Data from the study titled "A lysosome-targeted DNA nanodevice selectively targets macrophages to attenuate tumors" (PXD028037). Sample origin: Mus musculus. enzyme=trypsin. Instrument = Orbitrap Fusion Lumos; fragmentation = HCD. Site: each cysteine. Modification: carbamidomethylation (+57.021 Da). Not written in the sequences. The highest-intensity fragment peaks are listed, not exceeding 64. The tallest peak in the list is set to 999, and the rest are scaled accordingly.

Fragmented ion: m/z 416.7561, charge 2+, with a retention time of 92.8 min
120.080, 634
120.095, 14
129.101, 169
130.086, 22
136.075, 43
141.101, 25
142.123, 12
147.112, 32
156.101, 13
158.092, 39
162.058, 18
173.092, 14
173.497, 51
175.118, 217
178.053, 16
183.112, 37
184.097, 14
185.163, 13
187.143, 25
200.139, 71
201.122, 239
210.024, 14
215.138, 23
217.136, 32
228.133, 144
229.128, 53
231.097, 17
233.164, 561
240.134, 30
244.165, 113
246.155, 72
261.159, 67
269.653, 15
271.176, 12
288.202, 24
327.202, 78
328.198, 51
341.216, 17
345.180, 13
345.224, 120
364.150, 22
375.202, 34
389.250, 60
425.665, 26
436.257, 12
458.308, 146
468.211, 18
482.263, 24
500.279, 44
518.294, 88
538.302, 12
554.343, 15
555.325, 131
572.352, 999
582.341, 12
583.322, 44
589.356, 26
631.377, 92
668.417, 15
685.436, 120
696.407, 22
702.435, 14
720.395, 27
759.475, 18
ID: FINLVAR
Certainty: 0.99
Not ruled out: -
Chemical formula: C39H65N11O9
Calculated monoisotopic mass: 831.4967 Da
Matched intensity: 68%
Bonds covered: 6 of 6
Protein: Sorting nexin-8 (Snx8, Q8CFD4)
Protein positions: 150-156
Taxon: Mus musculus
Peaks accounted for: 175.118 = y(1), 246.155 = y(2), 345.224 = y(3), 458.308 = y(4), 572.352 = y(5), 685.436 = y(6), 261.159 = b(2), 375.202 = b(3), 158.092 = y(1)-NH3, 229.128 = y(2)-NH3, 328.198 = y(3)-NH3, 555.325 = y(5)-NH3, 233.164 = a(2), 200.139 = int. IN-CO, 228.133 = int. IN, 327.202 = int. NLV, 341.216 = int. INL, 120.080 = imm F